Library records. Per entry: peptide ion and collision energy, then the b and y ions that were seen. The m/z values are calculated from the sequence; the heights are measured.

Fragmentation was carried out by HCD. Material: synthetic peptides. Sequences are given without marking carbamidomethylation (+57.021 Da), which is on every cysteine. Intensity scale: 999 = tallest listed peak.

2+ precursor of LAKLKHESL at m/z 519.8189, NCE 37
ion at 110.071, 230 <imm(H)> | ion at 132.102, 340 <y1> | ion at 185.128, 300 <b2> | ion at 219.134, 400 <y2> |
ion at 313.223, 180 <b3> | ion at 348.177, 40 <y3> | ion at 410.756, 90 <b7 2+> | ion at 426.307, 350 <b4> |
ion at 427.758, 320 <y7 2+> | ion at 454.272, 170 <b8 2+> | ion at 463.277, 490 <y8 2+> | ion at 485.235, 999 <y4> |
ion at 554.402, 40 <b5> | ion at 613.330, 569 <y5> | ion at 691.461, 60 <b6> | ion at 726.414, 669 <y6> |
ion at 820.504, 80 <b7> | ion at 854.509, 480 <y7> | ion at 907.536, 70 <b8> | ion at 925.547, 310 <y8>

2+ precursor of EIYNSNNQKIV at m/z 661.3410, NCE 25
ion at 243.134, 999 <b2> | ion at 406.197, 200 <b3> | ion at 458.746, 53 <y8 2+> | ion at 520.240, 80 <b4> |
ion at 540.278, 759 <y9 2+> | ion at 601.367, 173 <y5> | ion at 607.272, 133 <b5> | ion at 715.410, 386 <y6> |
ion at 721.315, 80 <b6> | ion at 802.442, 599 <y7> | ion at 916.485, 733 <y8> | ion at 1079.548, 853 <y9>

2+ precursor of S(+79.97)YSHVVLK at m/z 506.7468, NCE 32
ion at 147.113, 999 <y1> | ion at 260.197, 410 <y2> | ion at 298.200, 100 <y5 2+> | ion at 331.069, 30 <b2> |
ion at 341.716, 130 <y6 2+> | ion at 359.265, 210 <y3> | ion at 423.248, 130 <y7 2+> | ion at 458.334, 150 <y4> |
ion at 555.160, 40 <b4> | ion at 595.393, 250 <y5> | ion at 654.228, 90 <b5> | ion at 682.425, 290 <y6> |
ion at 753.297, 100 <b6> | ion at 866.381, 20 <b7>

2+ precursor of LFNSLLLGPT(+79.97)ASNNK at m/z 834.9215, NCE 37
ion at 147.113, 460 <y1> | ion at 261.156, 799 <y2> | ion at 375.199, 500 <y3> | ion at 462.231, 999 <y4> |
ion at 533.268, 699 <y5> | ion at 868.356, 509 <y8> | ion at 981.440, 280 <y9>

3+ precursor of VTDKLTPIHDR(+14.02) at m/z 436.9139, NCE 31
ion at 189.135, 480 <y1> | ion at 201.123, 270 <b2> | ion at 221.114, 240 <y3 2+> | ion at 304.162, 210 <y2> |
ion at 326.182, 330 <y5 2+> | ion at 329.692, 20 <b6 2+> | ion at 376.706, 80 <y6 2+> | ion at 378.219, 30 <b7 2+> |
ion at 433.248, 30 <y7 2+> | ion at 441.220, 739 <y3> | ion at 444.245, 20 <b4> | ion at 497.296, 170 <y8 2+> |
ion at 554.305, 230 <y4> | ion at 554.809, 150 <y9 2+> | ion at 605.333, 240 <y10 2+> | ion at 651.357, 999 <y5> |
ion at 658.377, 160 <b6> | ion at 752.405, 500 <y6> | ion at 865.489, 290 <y7>

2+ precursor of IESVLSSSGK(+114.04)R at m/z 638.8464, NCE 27
ion at 175.119, 30 <y1> | ion at 243.134, 250 <b2> | ion at 330.166, 150 <b3> | ion at 417.257, 10 <y2> |
ion at 424.733, 40 <y7 2+> | ion at 429.234, 130 <b4> | ion at 474.278, 60 <y3> | ion at 517.783, 130 <y9 2+> |
ion at 542.318, 40 <b5> | ion at 561.310, 110 <y4> | ion at 582.304, 999 <y10 2+> | ion at 648.342, 230 <y5> |
ion at 735.374, 679 <y6> | ion at 848.458, 599 <y7> | ion at 947.527, 100 <y8> | ion at 1034.559, 370 <y9> |
ion at 1163.601, 90 <y10>

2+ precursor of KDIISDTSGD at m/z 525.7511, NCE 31
ion at 134.045, 599 <y1> | ion at 191.066, 999 <y2> | ion at 244.129, 200 <b2> | ion at 278.098, 400 <y3> |
ion at 357.213, 200 <b3> | ion at 470.297, 400 <b4> | ion at 672.356, 400 <b6> | ion at 860.436, 200 <b8>

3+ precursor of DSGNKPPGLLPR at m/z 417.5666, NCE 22
ion at 175.119, 20 <y1> | ion at 193.132, 30 <y3 2+> | ion at 203.066, 250 <b2> | ion at 249.674, 10 <y4 2+> |
ion at 272.172, 280 <y2> | ion at 300.143, 10 <b6 2+> | ion at 326.711, 70 <y6 2+> | ion at 348.669, 10 <b7 2+> |
ion at 374.131, 30 <b4> | ion at 375.237, 300 <y7 2+> | ion at 385.256, 190 <y3> | ion at 439.285, 150 <y8 2+> |
ion at 496.306, 130 <y9 2+> | ion at 498.340, 90 <y4> | ion at 502.226, 30 <b5> | ion at 524.817, 999 <y10 2+> |
ion at 555.361, 190 <y5> | ion at 568.333, 110 <y11 2+> | ion at 599.278, 40 <b6> | ion at 652.414, 180 <y6> |
ion at 749.467, 440 <y7> | ion at 753.353, 50 <b8> | ion at 866.437, 40 <b9>

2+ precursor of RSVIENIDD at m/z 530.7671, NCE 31
ion at 134.045, 180 <y1> | ion at 228.650, 10 <b4 2+> | ion at 249.072, 460 <y2> | ion at 293.171, 50 <b5 2+> |
ion at 343.209, 110 <b3> | ion at 350.193, 30 <b6 2+> | ion at 362.156, 20 <y3> | ion at 406.735, 30 <b7 2+> |
ion at 456.293, 360 <b4> | ion at 585.336, 310 <b5> | ion at 699.378, 999 <b6> | ion at 812.462, 300 <b7> |
ion at 927.489, 100 <b8>

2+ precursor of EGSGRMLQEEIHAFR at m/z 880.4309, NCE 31
ion at 175.119, 310 <y1> | ion at 322.187, 80 <y2> | ion at 393.224, 100 <y3> | ion at 487.226, 110 <b5> |
ion at 530.283, 140 <y4> | ion at 559.251, 40 <b10 2+> | ion at 618.266, 20 <b6> | ion at 643.367, 260 <y5> |
ion at 684.322, 200 <b12 2+> | ion at 715.372, 30 <y11 2+> | ion at 719.841, 170 <b13 2+> | ion at 731.350, 30 <b7> |
ion at 743.883, 30 <y12 2+> | ion at 772.410, 160 <y6> | ion at 787.399, 40 <y13 2+> | ion at 793.375, 100 <b14 2+> |
ion at 815.910, 999 <y14 2+> | ion at 859.409, 140 <b8> | ion at 901.453, 120 <y7> | ion at 988.452, 120 <b9> |
ion at 1029.511, 140 <y8> | ion at 1117.494, 230 <b10> | ion at 1142.595, 110 <y9> | ion at 1230.578, 170 <b11> |
ion at 1273.636, 150 <y10> | ion at 1367.637, 40 <b12> | ion at 1438.674, 20 <b13> | ion at 1585.743, 140 <b14>

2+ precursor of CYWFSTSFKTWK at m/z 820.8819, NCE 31
ion at 147.113, 120 <y1> | ion at 324.101, 999 <b2> | ion at 333.192, 150 <y2> | ion at 434.240, 210 <y3> |
ion at 510.181, 719 <b3> | ion at 562.335, 140 <y4> | ion at 566.295, 40 <y9 2+> | ion at 657.249, 100 <b4> |
ion at 659.335, 170 <y10 2+> | ion at 709.403, 90 <y5> | ion at 740.867, 70 <y11 2+> | ion at 744.281, 20 <b5> |
ion at 796.435, 160 <y6> | ion at 897.483, 240 <y7> | ion at 984.515, 839 <y8> | ion at 1131.583, 849 <y9> |
ion at 1308.572, 50 <b10> | ion at 1317.663, 649 <y10> | ion at 1480.726, 30 <y11>

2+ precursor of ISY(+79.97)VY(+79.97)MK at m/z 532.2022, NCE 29
ion at 147.113, 80 <y1> | ion at 201.123, 190 <b2> | ion at 278.153, 30 <y2> | ion at 444.153, 20 <b3> |
ion at 475.660, 240 <y6 2+> | ion at 521.183, 120 <y3> | ion at 620.251, 180 <y4> | ion at 863.281, 360 <y5> |
ion at 950.313, 999 <y6>

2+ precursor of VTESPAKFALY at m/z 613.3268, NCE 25
ion at 182.081, 999 <y1> | ion at 201.123, 480 <b2> | ion at 295.165, 400 <y2> | ion at 330.166, 90 <b3> |
ion at 366.202, 20 <y3> | ion at 405.231, 140 <y7 2+> | ion at 417.198, 230 <b4> | ion at 430.729, 50 <b8 2+> |
ion at 448.747, 40 <y8 2+> | ion at 466.248, 230 <b9 2+> | ion at 513.271, 70 <y4> | ion at 522.790, 170 <b10 2+> |
ion at 563.793, 70 <y10 2+> | ion at 585.288, 30 <b6> | ion at 641.366, 30 <y5> | ion at 712.403, 30 <y6> |
ion at 713.383, 50 <b7> | ion at 809.456, 470 <y7> | ion at 860.451, 70 <b8> | ion at 896.488, 260 <y8> |
ion at 931.488, 470 <b9> | ion at 1025.530, 260 <y9> | ion at 1044.572, 460 <b10> | ion at 1126.578, 50 <y10>